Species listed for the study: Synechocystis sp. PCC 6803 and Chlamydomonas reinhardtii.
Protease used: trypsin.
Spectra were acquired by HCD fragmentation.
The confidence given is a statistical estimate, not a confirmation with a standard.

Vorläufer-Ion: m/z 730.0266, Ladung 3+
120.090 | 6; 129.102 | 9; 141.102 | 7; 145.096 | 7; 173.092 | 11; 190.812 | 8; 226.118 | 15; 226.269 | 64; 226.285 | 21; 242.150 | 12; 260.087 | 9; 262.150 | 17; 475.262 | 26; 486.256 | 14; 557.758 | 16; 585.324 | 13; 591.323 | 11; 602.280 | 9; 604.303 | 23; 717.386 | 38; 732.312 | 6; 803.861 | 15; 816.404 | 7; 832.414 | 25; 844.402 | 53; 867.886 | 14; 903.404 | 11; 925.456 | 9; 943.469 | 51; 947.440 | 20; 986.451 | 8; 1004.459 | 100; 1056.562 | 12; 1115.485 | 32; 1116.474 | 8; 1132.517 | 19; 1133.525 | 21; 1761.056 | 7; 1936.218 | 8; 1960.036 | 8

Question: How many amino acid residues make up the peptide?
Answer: Number of residues: 20.

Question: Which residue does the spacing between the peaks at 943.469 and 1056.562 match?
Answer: The gap equals 113.093 and corresponds to leucine or isoleucine (L/I), which has a residue mass of 113.084.

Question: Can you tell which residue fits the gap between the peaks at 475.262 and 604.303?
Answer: The distance between the peaks is 129.041, which fits the residue mass of glutamate (E), 129.043.

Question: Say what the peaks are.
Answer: 262.150 [y2 +SR], 475.262 [y4 +NV], 604.303 [y5 +E], 717.386 [y6 +L], 832.414 [y7 +D], 947.440 [y8 +N(+0.98)], 1004.459 [y9 +G], 1132.517 [y10 +Q], 260.087 [b3 +SDG], 602.280 [b6 +VKD], 844.402 [b8 +EL], 943.469 [b9 +V], 1056.562 [b10 +L], 986.451 [y9-H2O], 1115.485 [y10-NH3], 557.758 [y10-H2O^2+], 925.456 [b9-H2O], 816.404 [a8], 242.150 [internal LQ], 486.256 [internal KDEL], 1133.525 [y10 isotope]

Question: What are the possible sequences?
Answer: SDGVKDELVLQGN(+0.98)DLENVSR
P(correct): 0.99

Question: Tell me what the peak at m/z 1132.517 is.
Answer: mz=1132.517; ion=y10; description=the last 10 residues (QGNDLENVSR), charge 1+

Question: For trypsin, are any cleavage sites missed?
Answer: 1, located after K5.

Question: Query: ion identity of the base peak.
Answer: m/z 1004.459, ion y9, the last 9 residues (GNDLENVSR), charge 1+.